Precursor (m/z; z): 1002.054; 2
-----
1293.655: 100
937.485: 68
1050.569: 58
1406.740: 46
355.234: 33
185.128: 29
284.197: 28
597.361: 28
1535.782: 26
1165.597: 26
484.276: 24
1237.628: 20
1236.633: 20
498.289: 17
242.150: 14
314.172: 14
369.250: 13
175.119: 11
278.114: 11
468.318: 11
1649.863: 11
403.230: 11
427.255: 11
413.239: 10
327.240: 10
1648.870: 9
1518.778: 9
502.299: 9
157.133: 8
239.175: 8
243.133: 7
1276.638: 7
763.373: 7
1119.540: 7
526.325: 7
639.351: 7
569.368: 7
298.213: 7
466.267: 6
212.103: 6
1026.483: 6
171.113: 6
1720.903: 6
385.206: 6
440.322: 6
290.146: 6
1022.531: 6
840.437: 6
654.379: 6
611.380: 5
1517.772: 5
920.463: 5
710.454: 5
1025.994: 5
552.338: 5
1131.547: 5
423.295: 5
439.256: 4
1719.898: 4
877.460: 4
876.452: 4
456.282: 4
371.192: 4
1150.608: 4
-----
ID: IAVALEIGADLPSNHVIDR
How sure: 99%
Close rivals: -
Elemental formula: C88H147N25O28; Monoisotopic mass: 2002.0847 Da; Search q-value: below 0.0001
Annotation: 175.12 = y1, 290.15 = y2, 403.23 = y3, 502.30 = y4, 639.35 = y5, 840.44 = y7, 937.49 = y8, 1050.57 = y9, 1165.60 = y10, 1236.63 = y11, 1293.66 = y12, 1406.74 = y13, 1535.78 = y14, 1648.87 = y15, 1719.90 = y16, 185.13 = b2, 284.20 = b3, 355.23 = b4, 468.32 = b5, 597.36 = b6, 920.46 = y8-17, 1276.64 = y12-17, 1517.77 = y14-18, 157.13 = a2, 327.24 = a4, 440.32 = a5, 569.37 = a6, 171.11 = internal AV, 242.15 = internal AVA, 243.13 = internal LE, 314.17 = internal ALE, 371.19 = internal EIGA, 413.24 = internal VALE, 427.26 = internal ALEI, 1237.63 = y11 isotope, 1518.78 = y14-18 isotope, 1649.86 = y15 isotope, 1720.90 = y16 isotope

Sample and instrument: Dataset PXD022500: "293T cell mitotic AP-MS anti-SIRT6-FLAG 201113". This one is from Homo sapiens. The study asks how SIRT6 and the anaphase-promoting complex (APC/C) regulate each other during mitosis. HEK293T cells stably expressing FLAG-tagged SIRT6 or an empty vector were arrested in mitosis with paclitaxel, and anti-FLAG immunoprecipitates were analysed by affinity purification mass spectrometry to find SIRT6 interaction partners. Recorded for this sample: strain: HEK293T; material: cells; treatment: paclitaxel (mitotic arrest); time: mitosis; medium: DMEM with 10% fetal bovine serum; extract: anti-FLAG immunoprecipitation, in-gel digest. The enzyme used for digestion was trypsin. Instrument: Q Exactive HF; fragmentation: HCD.